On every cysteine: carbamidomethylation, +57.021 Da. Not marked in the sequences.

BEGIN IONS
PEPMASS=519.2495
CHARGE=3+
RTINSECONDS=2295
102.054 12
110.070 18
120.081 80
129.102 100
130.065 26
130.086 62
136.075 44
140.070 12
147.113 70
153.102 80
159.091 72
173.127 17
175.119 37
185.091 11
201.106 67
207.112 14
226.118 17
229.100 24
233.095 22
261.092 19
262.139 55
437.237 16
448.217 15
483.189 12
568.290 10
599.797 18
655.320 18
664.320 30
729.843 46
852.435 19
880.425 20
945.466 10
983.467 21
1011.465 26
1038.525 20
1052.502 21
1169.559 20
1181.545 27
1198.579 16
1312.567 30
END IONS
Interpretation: PMEFARVGGYWDK
Confidence: very high
Other candidates: -
Modified residues: none | Calculated monoisotopic mass: 1554.7289 Da | Precursor error: -1.5 ppm | Share of listed intensity explained: 62% | Cleavages seen: 7 of 12 | Precursor neutral mass: 1554.727 Da | Order not shown by the fragments: F4-G9
Assigned peaks: 102.054 [Imm-E] | 120.081 [Imm-F] | 129.102 [y1-H2O] | 130.086 [y1-NH3] | 136.075 [Imm-Y] | 147.113 [y1] | 159.091 [Imm-W] | 201.106 [a2] | 229.100 [b2] | 233.095 [int(ME-CO)] | 261.092 [int(ME)] | 262.139 [y2] | 448.217 [y3] | 599.797 [y10++] | 655.320 [y11-H2O++] | 664.320 [y11++] | 729.843 [y12++] | 945.466 [b9] | 1198.579 [y10]

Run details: Recorded for this sample: run type: standard. MS2 fragmentation method: HCD. No biological sample was used; the peptides were synthesised.